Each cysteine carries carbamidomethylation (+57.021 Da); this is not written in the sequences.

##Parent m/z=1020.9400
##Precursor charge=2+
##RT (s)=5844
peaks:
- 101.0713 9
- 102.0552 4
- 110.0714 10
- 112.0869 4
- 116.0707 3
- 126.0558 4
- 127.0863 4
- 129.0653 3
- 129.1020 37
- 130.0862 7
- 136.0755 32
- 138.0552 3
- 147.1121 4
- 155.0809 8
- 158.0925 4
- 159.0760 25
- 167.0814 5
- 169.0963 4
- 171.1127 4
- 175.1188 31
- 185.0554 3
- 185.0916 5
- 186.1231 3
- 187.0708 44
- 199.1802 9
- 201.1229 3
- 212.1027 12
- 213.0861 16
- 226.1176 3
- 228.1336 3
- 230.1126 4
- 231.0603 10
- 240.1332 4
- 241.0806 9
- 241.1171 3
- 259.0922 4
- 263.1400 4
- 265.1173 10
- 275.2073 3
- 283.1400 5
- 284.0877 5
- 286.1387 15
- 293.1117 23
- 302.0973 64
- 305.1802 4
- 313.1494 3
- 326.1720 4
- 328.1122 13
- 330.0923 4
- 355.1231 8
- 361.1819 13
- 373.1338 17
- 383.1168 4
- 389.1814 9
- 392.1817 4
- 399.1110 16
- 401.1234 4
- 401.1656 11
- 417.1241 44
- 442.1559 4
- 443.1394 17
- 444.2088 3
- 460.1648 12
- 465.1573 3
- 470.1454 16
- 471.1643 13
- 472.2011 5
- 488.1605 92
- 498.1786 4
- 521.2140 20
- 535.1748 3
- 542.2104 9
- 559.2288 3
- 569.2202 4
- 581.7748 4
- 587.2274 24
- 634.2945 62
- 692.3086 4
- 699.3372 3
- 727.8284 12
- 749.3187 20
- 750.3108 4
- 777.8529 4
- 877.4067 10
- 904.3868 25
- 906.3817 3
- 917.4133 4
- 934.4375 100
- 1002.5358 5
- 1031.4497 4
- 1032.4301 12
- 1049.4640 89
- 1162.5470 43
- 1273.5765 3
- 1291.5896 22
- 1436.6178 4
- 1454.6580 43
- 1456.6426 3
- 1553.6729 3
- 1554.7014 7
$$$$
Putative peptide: DADDAVYELN(deam)GKDLCGER
Confidence in the match: firm, 99%
Modified residues: deamidation on N10
Elemental formula: C83H129N23O35S
Theoretical neutral mass: 2039.8742 Da
Precursor mass error: -4.3 ppm
From protein: Serine/arginine-rich splicing factor 4 (SRSF4, Q08170)
Species: Homo sapiens
Neutral mass: 2039.865 Da
Peaks accounted for: 102.06 imm E, 112.09 imm R-NH3, 136.08 imm Y, 158.09 y1-NH3, 159.08 a2, 171.11 internal AV, 175.12 y1, 186.12 internal GK, 187.07 b2, 231.06 internal DD, 263.14 internal VY, 265.12 internal YE-CO, 284.09 b3-H2O, 286.14 internal DAV, 293.11 internal YE, 302.10 b3, 361.18 y3, 373.13 internal ADDA, 392.18 internal VYE, 399.11 b4-H2O, 401.17 internal DDAV, 417.12 b4, 460.16 a5, 470.15 b5-H2O, 488.16 b5, 521.21 y4, 569.22 b6-H2O, 581.77 y10(2+), 587.23 b6, 634.29 y5, 727.83 y12(2+), 749.32 y6, 917.41 y8-NH3, 934.44 y8, 1031.45 y9-H2O, 1032.43 y9-NH3, 1049.46 y9, 1162.55 y10, 1273.58 y11-H2O, 1291.59 y11, 1454.66 y12

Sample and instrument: Sample source (organism): Homo sapiens. Protein digestion was performed with trypsin. The method of fragmentation was HCD.